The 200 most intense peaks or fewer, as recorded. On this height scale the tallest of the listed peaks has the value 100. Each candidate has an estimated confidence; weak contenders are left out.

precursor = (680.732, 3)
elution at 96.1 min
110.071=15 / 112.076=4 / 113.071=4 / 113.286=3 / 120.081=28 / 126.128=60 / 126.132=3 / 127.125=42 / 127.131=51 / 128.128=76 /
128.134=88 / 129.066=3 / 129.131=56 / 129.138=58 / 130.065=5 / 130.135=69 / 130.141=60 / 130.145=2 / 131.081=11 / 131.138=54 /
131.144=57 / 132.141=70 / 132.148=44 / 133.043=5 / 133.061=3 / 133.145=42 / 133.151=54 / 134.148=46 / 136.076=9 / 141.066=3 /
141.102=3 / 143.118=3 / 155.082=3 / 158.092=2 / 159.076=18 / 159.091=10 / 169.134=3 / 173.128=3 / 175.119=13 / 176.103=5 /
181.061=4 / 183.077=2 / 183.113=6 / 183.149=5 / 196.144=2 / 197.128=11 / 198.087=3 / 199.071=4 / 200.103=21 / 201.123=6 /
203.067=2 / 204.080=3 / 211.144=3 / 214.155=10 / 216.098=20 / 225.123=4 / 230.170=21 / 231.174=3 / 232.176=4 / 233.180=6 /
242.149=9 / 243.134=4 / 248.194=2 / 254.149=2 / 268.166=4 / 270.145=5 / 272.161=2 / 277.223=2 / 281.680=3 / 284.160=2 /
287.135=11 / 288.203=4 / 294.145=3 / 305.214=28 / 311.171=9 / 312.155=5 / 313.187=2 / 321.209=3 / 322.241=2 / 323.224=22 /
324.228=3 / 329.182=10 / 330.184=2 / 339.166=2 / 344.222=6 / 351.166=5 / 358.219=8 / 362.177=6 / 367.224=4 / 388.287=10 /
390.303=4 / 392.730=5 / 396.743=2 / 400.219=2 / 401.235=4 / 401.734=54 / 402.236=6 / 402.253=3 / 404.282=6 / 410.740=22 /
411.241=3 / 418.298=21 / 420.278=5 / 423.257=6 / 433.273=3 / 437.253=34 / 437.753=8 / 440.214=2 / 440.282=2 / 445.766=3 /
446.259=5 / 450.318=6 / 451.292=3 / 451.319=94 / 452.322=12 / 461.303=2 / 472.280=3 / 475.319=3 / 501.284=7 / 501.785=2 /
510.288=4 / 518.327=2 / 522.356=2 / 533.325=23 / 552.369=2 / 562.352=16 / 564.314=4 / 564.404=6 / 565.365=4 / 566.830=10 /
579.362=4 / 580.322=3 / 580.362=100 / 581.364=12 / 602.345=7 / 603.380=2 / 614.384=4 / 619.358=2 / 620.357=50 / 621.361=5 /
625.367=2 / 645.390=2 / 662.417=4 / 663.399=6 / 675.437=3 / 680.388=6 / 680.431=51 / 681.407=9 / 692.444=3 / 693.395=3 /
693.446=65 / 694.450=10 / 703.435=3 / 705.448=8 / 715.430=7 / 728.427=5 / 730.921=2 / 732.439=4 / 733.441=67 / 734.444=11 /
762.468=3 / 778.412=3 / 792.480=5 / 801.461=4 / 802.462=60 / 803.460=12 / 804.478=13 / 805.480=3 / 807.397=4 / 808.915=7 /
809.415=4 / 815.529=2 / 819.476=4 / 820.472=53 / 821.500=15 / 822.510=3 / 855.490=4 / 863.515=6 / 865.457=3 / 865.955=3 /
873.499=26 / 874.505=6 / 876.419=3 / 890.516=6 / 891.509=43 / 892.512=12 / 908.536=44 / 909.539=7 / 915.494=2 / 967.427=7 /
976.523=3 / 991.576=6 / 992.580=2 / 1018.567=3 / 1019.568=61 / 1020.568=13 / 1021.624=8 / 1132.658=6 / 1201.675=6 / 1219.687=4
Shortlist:
#1 (tmtpro)-IDSLSAQLSQLQ(deam)K(tmtpro) (0.99)
Chemical formula: C77[13C]14H156N18[15N]4O29
Calculated mass: 2039.1760 Da
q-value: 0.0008
Source protein: Prelamin-A/C (LMNA, P02545)
Residues whose order the peaks leave open: none
Fragment matches: 126.128 (tag reporter), 126.132 (tag reporter), 127.125 (tag reporter), 127.131 (tag reporter), 128.128 (tag reporter), 128.134 (tag reporter), 129.131 (tag reporter), 129.138 (tag reporter), 130.135 (tag reporter), 130.141 (tag reporter), 130.145 (tag reporter), 131.081 (int(SA-CO)), 131.138 (tag reporter), 131.144 (tag reporter), 132.141 (tag reporter), 132.148 (tag reporter), 133.145 (tag reporter), 133.151 (tag reporter), 134.148 (tag reporter), 141.066 (int(SA-H2O)), 159.076 (int(SA)), 173.128 (int(SL-CO)), 183.113 (int(SL-H2O)), 198.087 (int(SQ-H2O)), 200.103 (int(AQ)), 201.123 (int(SL)), 203.067 (int(DS)), 214.155 (int(QL-CO)), 216.098 (int(SQ)), 242.149 (int(QL)), 243.134 (int(LQ(deam))), 254.149 (int(LSA-H2O)), 272.161 (int(LSA)), 287.135 (int(SAQ)), 305.214 (cleaved tag), 311.171 (int(QLS-H2O)), 313.187 (int(AQL)), 329.182 (int(QLS)), 330.184 (int(QLS) isotope), 390.303 (a1), 400.219 (int(LSAQ)), 418.298 (b1), 445.766 (y5-H2O^2+), 446.259 (y5-NH3^2+), 451.319 (y1), 452.322 (y1 isotope), 533.325 (b2), 562.352 (y2-H2O), 566.830 (y7-NH3^2+), 580.362 (y2), 581.364 (y2 isotope), 602.345 (b3-H2O), 620.357 (b3), 621.361 (b3 isotope), 675.437 (y3-H2O), 693.446 (y3), 694.450 (y3 isotope), 705.448 (a4), 715.430 (b4-H2O), 733.441 (b4), 734.444 (b4 isotope), 792.480 (a5), 802.462 (b5-H2O), 803.460 (b5-H2O isotope), 804.478 (y4-NH3), 805.480 (y4-NH3 isotope), 820.472 (b5), 821.500 (y4), 822.510 (y4 isotope), 863.515 (a6), 873.499 (b6-H2O), 874.505 (b6-H2O isotope), 891.509 (b6), 892.512 (b6 isotope), 908.536 (y5), 909.539 (y5 isotope), 991.576 (a7), 992.580 (a7 isotope), 1019.568 (b7), 1020.568 (b7 isotope), 1021.624 (y6), 1132.658 (b8), 1201.675 (b9-H2O), 1219.687 (b9)

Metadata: Derived from Homo sapiens. Cleavage enzyme: trypsin. Measured on Orbitrap Exploris 480 (HCD).